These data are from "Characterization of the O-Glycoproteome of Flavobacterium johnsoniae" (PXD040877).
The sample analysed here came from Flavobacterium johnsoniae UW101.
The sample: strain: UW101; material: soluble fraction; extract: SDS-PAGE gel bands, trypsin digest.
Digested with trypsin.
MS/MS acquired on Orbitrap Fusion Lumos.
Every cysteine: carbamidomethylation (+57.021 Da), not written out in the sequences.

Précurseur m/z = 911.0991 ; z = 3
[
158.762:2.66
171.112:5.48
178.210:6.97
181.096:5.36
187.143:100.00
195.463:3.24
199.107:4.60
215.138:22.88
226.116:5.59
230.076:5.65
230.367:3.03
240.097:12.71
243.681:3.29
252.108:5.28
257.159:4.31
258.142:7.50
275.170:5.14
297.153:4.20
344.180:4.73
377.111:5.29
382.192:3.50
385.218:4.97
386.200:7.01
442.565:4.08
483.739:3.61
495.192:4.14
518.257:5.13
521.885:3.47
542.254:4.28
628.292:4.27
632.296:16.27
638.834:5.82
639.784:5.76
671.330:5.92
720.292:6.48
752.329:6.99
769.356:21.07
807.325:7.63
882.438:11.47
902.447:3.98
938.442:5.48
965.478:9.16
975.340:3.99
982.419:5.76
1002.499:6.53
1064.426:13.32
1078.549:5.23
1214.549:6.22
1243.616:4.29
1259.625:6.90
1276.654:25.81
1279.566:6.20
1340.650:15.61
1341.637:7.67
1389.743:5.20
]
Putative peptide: TIEQSNKTM[Oxidation]NDLPTLM[Oxidation]LHNDQQK
Confidence: secure, 99%
Close rivals: none
Formula: C112H187N33O42S2
Explained intensity: 67%
Backbone bonds with an ion: 11 of 22
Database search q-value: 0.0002
Source protein: Uncharacterized protein (Fjoh_4288, A5FBW9)
Observed mass: 2730.275 Da
Peak identities: 275.170 [y2], 518.257 [y4], 632.296 [y5], 769.356 [y6], 882.438 [y7], 1243.616 [y10], 1340.650 [y11], 215.138 [b2], 344.180 [b3], 902.447 [b8], 639.784 [b11(2+)], 257.159 [y2-H2O], 258.142 [y2-NH3], 385.218 [y3-H2O], 386.200 [y3-NH3], 752.329 [y6-NH3], 965.478 [y8-CH4SO], 1276.654 [y11-CH4SO], 1389.743 [y12-CH4SO], 187.143 [a2], 171.112 [internal PT-CO], 181.096 [internal PT-H2O], 199.107 [internal PT], 230.076 [internal ND], 252.108 [internal HN], 377.111 [internal M[Oxidation]ND], 495.192 [internal HNDQ]